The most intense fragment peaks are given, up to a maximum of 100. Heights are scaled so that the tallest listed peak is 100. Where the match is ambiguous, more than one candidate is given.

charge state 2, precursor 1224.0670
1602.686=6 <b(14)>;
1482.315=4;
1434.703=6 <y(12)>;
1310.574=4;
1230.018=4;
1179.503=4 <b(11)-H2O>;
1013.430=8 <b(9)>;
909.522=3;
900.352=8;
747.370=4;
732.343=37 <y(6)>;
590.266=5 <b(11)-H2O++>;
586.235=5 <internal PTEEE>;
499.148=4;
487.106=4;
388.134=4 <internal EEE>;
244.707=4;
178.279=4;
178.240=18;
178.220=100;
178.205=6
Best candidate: LPGHDESYNPSLEYIPTEEEK (0.60); something else (0.40)

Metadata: Sample origin: Arabidopsis thaliana. Experimental condition: strain: Col-0; method: IP-MS, 140 min gradient, Orbitrap. The proteins were cleaved with trypsin. These are HCD spectra.